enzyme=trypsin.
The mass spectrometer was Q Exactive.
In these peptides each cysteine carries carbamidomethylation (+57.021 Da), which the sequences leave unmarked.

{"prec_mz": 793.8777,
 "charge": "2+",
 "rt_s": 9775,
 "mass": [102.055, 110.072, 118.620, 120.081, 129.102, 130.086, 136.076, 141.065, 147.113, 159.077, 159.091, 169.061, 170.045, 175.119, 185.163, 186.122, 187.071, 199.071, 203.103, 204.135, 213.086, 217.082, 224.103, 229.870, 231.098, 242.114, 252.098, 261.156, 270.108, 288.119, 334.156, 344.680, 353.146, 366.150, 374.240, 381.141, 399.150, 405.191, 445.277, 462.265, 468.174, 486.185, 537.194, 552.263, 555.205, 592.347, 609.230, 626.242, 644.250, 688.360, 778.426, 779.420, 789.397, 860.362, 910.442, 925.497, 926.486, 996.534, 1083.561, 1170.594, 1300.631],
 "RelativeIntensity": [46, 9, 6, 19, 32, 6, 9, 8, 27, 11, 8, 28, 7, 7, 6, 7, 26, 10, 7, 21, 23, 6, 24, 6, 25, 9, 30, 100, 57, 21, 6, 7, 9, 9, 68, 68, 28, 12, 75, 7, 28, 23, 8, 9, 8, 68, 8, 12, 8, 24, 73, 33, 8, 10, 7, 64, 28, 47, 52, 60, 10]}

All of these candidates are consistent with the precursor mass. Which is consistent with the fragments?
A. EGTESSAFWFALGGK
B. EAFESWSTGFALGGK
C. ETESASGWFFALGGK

It is A, EGTESSAFWFALGGK. Matched ions (b and y): 13 for A, 6 for B and 8 for C.

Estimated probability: 0.99
Ion assignments:
147.11 → y(1)
204.14 → y(2)
261.16 → y(3)
374.24 → y(4)
445.28 → y(5)
592.35 → y(6)
778.43 → y(7)
925.50 → y(8)
996.53 → y(9)
1083.56 → y(10)
1170.59 → y(11)
187.07 → b(2)
288.12 → b(3)
129.10 → y(1)-H2O
130.09 → y(1)-NH3
186.12 → y(2)-H2O
169.06 → b(2)-H2O
270.11 → b(3)-H2O
399.15 → b(4)-H2O
486.19 → b(5)-H2O
644.25 → b(7)-H2O
102.06 → a(1)
159.08 → a(2)
199.07 → int ES-H2O
203.10 → int TE-CO
213.09 → int TE-H2O
217.08 → int ES
231.10 → int TE
334.16 → int FW
405.19 → int AFW
552.26 → int AFWF
120.08 → imm F
159.09 → imm W